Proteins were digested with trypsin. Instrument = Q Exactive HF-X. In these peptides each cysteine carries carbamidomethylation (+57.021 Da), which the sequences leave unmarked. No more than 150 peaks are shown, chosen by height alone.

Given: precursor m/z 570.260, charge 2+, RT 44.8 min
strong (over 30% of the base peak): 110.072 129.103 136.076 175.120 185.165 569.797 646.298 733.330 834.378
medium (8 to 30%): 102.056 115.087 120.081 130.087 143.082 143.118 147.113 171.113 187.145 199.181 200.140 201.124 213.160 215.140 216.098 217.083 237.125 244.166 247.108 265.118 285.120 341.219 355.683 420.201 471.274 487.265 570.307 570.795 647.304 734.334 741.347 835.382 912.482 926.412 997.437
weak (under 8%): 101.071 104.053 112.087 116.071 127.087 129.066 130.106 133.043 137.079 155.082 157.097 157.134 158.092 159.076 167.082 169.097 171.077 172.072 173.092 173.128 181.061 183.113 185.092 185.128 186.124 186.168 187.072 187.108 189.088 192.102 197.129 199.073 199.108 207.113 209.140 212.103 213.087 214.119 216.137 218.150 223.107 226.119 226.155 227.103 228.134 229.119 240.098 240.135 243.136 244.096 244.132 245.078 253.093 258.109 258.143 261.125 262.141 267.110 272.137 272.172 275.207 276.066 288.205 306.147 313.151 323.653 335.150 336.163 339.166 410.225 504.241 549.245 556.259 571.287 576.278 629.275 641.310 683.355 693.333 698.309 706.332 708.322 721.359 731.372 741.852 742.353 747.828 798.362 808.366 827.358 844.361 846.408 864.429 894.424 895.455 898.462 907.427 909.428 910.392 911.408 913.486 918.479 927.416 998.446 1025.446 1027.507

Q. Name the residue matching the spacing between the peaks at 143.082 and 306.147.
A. With a residue mass of 163.063, tyrosine (Y) matches the gap of 163.065.

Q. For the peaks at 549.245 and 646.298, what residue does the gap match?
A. With a residue mass of 97.053, proline (P) matches the gap of 97.053.

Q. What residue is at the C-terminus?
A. Arginine (R)

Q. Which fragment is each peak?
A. y1 +R 175.12 | y3 +MN 420.20 | y4 +E 549.25 | y5 +P 646.30 | y5(2+) 323.65 | y6 +S 733.33 | y7 +T 834.38 | y8 +Y 997.44 | b2 +AA 143.08 | b3 +Y 306.15 | y1-NH3 158.09 | y2-NH3 272.14 | y5-NH3 629.28 | a2 115.09 | Imm-E 102.06 | Imm-M 104.05 | Imm-R-NH3 112.09 | Imm-Y 136.08 | Imm-Y isotope 137.08 | y5 isotope 647.30 | y6 isotope 734.33 | y7 isotope 835.38 | y8 isotope 998.45

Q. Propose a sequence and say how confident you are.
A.
1) AAYTSPEMNR | 99%

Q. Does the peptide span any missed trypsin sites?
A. Count: 0.

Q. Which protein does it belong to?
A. Choice-of-anchor I domain-containing protein (DPMN_115199, A0A9D4QSF2, Dreissena polymorpha), residues 444 to 453.

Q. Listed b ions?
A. b2 and b3.